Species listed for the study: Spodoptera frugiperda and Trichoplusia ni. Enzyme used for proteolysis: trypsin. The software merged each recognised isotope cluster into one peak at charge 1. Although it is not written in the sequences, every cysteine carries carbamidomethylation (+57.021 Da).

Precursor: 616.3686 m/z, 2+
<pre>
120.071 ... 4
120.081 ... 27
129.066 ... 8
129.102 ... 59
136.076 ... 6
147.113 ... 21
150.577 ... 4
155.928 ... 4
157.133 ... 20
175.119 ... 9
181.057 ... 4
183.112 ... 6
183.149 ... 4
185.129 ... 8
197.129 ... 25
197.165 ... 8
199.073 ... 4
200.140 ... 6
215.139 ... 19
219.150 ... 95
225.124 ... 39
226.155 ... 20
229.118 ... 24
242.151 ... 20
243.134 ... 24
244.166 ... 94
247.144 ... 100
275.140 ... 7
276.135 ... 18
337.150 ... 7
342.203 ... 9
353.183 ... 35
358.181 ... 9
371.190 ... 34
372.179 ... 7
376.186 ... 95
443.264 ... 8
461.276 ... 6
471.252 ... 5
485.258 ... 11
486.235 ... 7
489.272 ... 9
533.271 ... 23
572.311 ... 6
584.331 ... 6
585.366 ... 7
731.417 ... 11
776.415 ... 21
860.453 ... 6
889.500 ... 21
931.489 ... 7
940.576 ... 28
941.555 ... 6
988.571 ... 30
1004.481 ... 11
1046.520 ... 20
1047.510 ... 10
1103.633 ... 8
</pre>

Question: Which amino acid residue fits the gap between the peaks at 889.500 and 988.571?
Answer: A residue mass of 99.068, that of valine (V), matches the observed gap of 99.071.

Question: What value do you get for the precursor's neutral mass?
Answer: It comes to 1230.723 Da, via (m/z − 1.00728) × 2.

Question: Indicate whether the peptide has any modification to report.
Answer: The answer is no.

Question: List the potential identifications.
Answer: KYLIEEIVPK
Estimated probability: 99%

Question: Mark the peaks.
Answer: y2 = 244.166; y1-H2O = 129.102; b8 = 988.571; y8 = 940.576; y1 = 147.113; b7 = 889.500; b6 = 776.415; y2-H2O = 226.155; int. LIEE = 485.258; int. EIV = 342.203; y9 = 1103.633; int. IEE = 372.179; y5 = 585.366; b2-NH3 = 275.140; imm. Y = 136.076

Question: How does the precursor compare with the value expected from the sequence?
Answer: m/z (calc) = 616.3685; error = +0.2 ppm.